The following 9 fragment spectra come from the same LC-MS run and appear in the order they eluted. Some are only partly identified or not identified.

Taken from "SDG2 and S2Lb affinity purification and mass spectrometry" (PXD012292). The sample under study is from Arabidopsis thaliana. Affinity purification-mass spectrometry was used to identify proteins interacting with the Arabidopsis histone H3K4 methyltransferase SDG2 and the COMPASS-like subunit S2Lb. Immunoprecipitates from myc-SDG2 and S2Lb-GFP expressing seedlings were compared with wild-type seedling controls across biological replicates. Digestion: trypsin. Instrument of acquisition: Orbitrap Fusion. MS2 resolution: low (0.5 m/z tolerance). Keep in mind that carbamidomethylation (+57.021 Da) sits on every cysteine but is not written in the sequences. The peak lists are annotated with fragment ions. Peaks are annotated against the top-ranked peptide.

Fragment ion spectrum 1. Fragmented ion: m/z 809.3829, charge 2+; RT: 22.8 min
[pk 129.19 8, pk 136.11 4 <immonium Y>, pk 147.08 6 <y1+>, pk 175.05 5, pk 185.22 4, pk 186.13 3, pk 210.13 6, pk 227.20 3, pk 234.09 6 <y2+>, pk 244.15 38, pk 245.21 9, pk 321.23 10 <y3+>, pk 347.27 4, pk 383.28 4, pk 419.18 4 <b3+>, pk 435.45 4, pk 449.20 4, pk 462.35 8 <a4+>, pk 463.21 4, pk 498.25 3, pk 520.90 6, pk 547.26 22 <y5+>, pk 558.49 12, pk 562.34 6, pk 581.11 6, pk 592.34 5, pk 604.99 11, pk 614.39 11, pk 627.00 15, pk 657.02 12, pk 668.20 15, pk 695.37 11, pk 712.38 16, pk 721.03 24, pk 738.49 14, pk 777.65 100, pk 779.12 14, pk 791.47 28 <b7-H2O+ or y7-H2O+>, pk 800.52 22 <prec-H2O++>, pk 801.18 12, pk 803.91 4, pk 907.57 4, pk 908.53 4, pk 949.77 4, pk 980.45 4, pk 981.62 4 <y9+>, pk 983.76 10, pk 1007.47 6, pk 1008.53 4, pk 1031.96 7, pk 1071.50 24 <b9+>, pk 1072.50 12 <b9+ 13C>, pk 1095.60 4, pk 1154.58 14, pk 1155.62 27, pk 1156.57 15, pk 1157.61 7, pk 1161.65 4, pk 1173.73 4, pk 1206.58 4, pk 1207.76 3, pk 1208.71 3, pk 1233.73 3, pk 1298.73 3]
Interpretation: RVYAM[Oxidation]GDVYPESSK, very high, 99%
Elemental formula: C70H108N18O24S

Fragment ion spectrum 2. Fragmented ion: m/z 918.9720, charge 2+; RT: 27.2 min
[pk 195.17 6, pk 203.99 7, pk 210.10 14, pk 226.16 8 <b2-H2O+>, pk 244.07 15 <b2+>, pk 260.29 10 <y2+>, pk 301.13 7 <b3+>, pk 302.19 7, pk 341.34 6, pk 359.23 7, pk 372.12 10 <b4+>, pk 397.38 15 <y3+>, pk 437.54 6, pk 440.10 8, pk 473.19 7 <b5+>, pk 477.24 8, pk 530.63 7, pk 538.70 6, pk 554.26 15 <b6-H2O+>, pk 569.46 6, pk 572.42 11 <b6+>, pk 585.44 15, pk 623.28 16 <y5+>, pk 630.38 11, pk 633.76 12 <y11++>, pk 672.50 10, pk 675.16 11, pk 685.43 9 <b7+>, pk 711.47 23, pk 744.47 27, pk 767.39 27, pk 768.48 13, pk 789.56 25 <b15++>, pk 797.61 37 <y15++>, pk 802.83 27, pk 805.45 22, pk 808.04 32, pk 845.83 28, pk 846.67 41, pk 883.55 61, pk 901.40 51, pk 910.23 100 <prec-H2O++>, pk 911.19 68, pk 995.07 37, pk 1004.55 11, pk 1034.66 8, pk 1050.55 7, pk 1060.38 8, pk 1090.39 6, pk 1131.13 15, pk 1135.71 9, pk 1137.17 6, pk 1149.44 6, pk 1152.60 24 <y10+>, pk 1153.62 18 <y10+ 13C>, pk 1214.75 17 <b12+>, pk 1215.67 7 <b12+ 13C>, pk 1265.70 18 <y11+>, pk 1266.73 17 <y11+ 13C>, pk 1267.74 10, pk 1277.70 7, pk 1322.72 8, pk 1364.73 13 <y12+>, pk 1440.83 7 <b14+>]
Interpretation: NEGATVLCGGVRPEHLK, very high, 99%
Elemental formula: C77H129N25O25S

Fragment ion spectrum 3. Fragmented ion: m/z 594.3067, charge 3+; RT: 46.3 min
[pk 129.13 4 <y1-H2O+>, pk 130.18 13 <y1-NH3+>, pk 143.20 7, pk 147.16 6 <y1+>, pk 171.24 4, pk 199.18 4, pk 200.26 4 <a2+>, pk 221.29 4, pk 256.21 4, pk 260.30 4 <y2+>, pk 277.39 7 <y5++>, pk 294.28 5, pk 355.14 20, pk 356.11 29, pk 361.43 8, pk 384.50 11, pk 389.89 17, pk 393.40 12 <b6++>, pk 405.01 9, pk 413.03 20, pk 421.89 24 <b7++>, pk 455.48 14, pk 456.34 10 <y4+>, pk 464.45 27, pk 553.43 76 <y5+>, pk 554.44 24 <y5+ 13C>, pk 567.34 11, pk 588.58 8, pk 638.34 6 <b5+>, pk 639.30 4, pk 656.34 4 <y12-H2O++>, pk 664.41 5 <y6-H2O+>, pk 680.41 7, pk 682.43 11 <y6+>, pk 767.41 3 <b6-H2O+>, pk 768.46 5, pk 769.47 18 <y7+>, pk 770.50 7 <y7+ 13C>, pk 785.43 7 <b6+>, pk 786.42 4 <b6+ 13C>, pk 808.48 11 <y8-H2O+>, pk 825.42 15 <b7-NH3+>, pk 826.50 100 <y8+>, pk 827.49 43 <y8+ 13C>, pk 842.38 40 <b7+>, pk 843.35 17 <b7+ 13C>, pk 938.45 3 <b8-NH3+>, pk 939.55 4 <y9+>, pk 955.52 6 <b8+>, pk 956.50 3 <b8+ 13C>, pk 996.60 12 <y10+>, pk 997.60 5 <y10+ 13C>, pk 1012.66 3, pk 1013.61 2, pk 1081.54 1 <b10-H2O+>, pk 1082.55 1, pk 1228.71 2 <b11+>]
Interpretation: QVHSWM[Oxidation]GLGSEPPVIK, very high, 99%
Elemental formula: C80H125N21O23S

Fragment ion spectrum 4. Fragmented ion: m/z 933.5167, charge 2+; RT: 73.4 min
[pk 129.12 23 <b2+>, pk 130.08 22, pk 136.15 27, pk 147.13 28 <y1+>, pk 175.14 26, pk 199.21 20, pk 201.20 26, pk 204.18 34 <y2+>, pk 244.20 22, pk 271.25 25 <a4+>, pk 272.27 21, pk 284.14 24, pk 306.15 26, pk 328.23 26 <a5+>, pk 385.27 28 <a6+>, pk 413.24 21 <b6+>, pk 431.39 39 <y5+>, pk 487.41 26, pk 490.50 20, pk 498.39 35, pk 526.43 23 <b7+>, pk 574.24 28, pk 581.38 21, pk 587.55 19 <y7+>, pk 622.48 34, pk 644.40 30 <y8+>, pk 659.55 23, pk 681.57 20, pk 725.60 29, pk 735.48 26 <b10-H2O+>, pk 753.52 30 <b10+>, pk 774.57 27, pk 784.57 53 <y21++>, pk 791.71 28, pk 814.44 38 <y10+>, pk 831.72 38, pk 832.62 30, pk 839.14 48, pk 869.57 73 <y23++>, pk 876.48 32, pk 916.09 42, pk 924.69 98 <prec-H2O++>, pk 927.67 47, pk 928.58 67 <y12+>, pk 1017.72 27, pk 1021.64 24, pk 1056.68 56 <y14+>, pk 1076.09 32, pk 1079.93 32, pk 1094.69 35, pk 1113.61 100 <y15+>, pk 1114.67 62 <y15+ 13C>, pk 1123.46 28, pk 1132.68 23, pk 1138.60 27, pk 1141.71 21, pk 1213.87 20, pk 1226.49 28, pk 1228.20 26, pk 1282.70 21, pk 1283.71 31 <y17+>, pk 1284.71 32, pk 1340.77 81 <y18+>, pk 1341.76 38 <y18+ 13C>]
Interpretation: AGGIGGLGGLGGAGGGLGGVGGLGK, very high, 99%
Elemental formula: C79H136N26O26

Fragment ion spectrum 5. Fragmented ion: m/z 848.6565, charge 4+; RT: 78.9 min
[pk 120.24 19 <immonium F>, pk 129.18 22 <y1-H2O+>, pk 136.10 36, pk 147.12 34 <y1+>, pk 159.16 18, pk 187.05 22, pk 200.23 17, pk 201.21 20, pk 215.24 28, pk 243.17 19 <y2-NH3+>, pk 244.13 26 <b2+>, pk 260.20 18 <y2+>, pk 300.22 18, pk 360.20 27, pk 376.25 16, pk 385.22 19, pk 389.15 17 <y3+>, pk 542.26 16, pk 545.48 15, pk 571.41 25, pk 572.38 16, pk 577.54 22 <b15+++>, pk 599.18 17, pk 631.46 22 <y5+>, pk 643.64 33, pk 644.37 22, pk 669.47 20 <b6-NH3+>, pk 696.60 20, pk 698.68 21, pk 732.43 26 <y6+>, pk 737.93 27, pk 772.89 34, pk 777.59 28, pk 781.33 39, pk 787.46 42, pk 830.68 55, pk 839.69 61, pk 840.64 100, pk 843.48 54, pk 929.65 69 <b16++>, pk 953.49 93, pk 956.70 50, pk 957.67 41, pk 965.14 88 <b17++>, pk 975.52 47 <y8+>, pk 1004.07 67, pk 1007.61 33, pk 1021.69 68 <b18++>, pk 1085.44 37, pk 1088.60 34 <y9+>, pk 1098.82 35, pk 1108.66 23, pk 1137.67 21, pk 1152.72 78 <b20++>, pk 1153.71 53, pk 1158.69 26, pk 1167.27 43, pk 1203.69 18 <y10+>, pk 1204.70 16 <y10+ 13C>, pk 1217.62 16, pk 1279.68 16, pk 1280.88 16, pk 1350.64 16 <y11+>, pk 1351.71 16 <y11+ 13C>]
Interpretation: KDKNAEPTECEEQVAQALFDLENTNQELK, very high, 99%
Elemental formula: C142H227N39O55S

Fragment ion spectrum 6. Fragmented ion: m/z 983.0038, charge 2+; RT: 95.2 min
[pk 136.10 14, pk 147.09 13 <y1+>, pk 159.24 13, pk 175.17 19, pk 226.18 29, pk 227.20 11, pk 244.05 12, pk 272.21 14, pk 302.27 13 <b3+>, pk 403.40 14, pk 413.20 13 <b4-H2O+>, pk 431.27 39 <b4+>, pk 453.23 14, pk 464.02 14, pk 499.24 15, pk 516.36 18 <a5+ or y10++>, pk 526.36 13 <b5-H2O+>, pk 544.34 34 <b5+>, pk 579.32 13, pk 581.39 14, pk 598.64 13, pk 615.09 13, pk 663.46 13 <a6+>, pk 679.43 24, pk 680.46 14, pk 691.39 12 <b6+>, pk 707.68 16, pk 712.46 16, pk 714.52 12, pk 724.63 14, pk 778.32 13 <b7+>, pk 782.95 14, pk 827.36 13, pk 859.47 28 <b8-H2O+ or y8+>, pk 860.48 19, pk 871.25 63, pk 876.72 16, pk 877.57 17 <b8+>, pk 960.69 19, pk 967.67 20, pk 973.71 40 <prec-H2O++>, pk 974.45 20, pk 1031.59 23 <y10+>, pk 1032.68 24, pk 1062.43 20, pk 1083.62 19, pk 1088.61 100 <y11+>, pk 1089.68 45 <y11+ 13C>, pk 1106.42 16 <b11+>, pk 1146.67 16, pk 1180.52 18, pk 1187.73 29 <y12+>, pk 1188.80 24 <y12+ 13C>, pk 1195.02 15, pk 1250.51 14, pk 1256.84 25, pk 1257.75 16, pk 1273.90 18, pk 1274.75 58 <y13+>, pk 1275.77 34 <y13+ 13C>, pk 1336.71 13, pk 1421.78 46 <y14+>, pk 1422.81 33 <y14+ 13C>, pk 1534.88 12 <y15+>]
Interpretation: GPFEIFSVGGDLSEANVVK, very high, 99%
Elemental formula: C89H137N21O29

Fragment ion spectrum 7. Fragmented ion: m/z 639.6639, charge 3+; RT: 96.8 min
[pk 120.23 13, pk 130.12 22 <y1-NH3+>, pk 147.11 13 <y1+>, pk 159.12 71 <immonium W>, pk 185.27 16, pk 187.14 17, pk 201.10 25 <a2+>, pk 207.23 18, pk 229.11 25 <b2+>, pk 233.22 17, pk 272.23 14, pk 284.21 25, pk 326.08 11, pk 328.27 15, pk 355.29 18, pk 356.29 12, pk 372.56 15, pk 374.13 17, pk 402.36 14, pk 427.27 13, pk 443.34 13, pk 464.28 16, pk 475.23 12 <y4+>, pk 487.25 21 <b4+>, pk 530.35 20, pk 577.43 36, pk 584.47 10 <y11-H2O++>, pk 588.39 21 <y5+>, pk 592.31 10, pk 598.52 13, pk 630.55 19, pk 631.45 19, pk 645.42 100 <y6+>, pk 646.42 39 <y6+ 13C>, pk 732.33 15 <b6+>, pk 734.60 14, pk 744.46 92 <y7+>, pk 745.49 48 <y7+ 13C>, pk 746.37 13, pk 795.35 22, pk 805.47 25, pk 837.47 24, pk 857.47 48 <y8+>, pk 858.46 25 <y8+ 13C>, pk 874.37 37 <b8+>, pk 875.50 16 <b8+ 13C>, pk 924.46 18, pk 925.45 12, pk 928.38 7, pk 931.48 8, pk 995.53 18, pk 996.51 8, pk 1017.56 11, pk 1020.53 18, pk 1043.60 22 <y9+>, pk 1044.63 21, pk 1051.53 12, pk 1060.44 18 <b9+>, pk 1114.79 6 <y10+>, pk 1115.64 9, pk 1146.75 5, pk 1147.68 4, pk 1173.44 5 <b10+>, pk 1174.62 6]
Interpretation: VEEENMAAWLVGINTLK, very high, 99%
Elemental formula: C85H137N21O27S

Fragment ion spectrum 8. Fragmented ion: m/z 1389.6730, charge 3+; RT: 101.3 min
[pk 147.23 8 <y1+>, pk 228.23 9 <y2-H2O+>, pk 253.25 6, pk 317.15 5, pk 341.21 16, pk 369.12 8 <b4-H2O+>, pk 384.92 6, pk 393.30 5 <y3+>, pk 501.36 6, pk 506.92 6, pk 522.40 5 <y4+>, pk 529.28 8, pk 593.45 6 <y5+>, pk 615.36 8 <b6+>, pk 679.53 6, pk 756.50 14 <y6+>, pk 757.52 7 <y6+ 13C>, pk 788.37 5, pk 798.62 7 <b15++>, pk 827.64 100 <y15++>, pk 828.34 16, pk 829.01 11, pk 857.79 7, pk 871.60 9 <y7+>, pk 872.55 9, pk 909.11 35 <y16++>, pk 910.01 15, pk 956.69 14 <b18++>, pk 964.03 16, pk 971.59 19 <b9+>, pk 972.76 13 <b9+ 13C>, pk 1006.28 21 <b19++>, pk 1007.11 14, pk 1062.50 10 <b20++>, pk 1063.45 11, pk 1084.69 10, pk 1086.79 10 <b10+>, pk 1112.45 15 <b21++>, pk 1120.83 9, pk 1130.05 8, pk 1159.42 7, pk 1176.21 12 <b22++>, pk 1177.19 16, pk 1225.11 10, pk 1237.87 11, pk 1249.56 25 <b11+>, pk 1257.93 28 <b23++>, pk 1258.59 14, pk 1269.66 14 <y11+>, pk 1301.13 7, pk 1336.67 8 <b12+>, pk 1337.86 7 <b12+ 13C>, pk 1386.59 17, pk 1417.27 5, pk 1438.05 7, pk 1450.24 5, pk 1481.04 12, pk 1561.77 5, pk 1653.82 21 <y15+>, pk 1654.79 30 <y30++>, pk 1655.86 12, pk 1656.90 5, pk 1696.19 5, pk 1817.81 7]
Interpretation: VVTSDLKDIDYSSGDVCGVLVQYPGTEGEVLDYAEFVK, very high, 99%
Elemental formula: C185H284N42O65S

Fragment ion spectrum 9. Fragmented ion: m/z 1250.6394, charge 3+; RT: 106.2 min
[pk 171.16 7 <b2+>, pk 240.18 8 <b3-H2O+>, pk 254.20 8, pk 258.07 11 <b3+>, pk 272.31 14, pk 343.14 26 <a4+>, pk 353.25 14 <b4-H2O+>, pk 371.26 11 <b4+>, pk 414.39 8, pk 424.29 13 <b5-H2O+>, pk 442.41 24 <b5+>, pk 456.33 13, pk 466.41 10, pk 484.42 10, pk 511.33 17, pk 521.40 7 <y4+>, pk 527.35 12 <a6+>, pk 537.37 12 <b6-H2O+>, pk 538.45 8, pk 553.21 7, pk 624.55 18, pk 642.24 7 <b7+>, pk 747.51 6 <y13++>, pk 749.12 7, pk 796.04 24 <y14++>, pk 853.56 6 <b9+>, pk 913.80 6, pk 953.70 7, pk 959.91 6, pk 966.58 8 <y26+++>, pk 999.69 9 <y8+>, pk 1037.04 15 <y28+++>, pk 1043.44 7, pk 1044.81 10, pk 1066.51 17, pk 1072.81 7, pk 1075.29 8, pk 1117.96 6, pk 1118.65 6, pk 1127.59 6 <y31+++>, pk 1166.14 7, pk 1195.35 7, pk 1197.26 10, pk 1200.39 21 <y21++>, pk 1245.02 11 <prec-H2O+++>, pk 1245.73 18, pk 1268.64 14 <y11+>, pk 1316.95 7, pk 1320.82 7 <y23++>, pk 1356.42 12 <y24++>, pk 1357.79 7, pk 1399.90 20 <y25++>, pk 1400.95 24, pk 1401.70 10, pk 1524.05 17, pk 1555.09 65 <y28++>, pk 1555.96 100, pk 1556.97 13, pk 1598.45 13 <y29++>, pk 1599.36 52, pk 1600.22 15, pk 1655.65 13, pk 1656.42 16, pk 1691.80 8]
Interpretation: VASIALSPNVSAQIFMGLM[Oxidation]VNPPKPGDISYDQFAR, low, 50%; else VASIALSPNVSAQIFM[Oxidation]GLMVNPPKPGDISYDQFAR, low, 40%